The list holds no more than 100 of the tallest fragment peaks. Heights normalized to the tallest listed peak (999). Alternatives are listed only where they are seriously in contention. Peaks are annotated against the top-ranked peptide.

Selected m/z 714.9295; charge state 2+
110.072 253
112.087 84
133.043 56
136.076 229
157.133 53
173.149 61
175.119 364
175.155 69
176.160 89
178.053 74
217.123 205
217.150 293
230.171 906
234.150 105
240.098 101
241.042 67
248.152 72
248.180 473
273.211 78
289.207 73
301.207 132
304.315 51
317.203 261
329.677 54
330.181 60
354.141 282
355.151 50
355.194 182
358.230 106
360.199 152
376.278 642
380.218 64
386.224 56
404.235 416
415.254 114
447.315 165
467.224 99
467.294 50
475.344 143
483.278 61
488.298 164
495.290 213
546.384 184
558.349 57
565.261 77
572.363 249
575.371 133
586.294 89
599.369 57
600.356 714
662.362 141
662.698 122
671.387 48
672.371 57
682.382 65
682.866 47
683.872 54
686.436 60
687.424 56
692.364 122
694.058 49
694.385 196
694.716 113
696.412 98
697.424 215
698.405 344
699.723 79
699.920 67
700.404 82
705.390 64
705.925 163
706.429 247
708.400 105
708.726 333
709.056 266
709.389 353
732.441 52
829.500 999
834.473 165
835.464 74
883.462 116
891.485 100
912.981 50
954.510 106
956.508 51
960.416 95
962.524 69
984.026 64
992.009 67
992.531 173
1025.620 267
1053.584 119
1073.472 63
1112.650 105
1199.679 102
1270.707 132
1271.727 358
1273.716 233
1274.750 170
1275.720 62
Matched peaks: whole tag at 230.171 | a1 at 289.207 | b1 at 317.203 | y1 at 376.278 | b2-H2O at 386.224 | b2 at 404.235 | y6²⁺ at 415.254 | y2 at 475.344 | b3-H2O at 483.278 | y3 at 546.384 | a4 at 572.363 | b4 at 600.356 | precursor-H2O²⁺ at 705.925 | precursor-H2O²⁺ iso1 at 706.429 | y5 at 732.441 | y6 at 829.500 | b8 at 954.510 | y8 at 1025.620 | b9 at 1053.584 | y9 at 1112.650
Candidates:
1. (+229.16)-SSPVPGEAVK(+229.16) - 99%
Intensity explained: 36%
Cleavages seen: 7 of 9
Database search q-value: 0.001
Protein: Filamin B (Flnb, A0A0G2JXT8)
Residues: 885-894
Observed mass: 1427.844 Da
Termini: one end was not made by the enzyme
Order not shown by the fragments: P3-V4, G6-E7

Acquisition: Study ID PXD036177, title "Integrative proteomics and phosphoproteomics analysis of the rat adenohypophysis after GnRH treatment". Sample: Rattus norvegicus. Conditions of this sample: material: adenohypophysis; multiplexed conditions: negative control and GnRH (gonadorelin) treated. Protease used: trypsin. Spectra were recorded on Q Exactive HF using HCD fragmentation.